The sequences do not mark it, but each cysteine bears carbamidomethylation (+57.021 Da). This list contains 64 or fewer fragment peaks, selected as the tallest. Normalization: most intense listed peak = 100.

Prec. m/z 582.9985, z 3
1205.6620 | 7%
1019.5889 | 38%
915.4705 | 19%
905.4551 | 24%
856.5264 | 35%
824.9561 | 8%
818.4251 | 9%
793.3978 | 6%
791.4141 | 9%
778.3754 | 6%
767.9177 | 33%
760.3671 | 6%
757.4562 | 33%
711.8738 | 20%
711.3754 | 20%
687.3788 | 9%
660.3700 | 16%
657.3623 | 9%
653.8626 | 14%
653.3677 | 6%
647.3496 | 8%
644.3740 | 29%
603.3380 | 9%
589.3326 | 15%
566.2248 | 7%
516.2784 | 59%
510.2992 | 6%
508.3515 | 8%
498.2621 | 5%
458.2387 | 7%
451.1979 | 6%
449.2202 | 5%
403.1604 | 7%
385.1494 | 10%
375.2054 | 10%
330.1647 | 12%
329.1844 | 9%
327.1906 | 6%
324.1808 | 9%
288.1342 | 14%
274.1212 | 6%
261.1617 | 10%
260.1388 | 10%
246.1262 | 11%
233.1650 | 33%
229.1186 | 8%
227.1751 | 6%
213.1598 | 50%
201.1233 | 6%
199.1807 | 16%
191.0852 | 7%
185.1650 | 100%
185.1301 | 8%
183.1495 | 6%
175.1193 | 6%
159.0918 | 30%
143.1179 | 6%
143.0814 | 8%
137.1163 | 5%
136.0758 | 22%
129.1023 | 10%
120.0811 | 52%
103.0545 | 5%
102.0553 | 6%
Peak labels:
y1-H2O 129.1023
immonium Y 136.0758
immonium W 159.0918
a2 185.1650
int LL-CO 199.1807
int LD-CO 201.1233
b2 213.1598
int LL 227.1751
int LD 229.1186
int TW-CO 260.1388
int TW 288.1342
int LDT 330.1647
int DTW-H2O 385.1494
int DTW 403.1604
int WYV 449.2202
int TWY 451.1979
y5-H2O 498.2621
y9^2+ 510.2992
y5 516.2784
int DTWY 566.2248
y10^2+ 603.3380
y6 644.3740
y11^2+ 653.8626
y12^2+ 711.3754
y12^2+ 13C 711.8738
y7 757.4562
y13^2+ 767.9177
y8 856.5264
y9 1019.5889
y10 1205.6620
Interpretation: VLLDTWYVIKPGNTK, probability 99%
Modified residues: none; Formula: C83H131N19O22; Matched intensity: 63%; Order not fixed by the main ion series: V1-L2, P11-K15

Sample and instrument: The sample is from Homo sapiens. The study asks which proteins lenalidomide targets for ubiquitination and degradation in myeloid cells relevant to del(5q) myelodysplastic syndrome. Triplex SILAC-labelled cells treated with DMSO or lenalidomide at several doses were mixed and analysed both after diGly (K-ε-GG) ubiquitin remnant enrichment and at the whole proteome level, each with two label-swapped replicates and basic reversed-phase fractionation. Recorded for this sample: extract: whole proteome; method: triplex SILAC (light/medium/heavy), basic reversed-phase fractionation, Q Exactive; silac mix: light DMSO, medium lenalidomide 1 uM, heavy lenalidomide 10 uM; fraction: 07. Protein cleavage by trypsin. Fragmentation was carried out by HCD.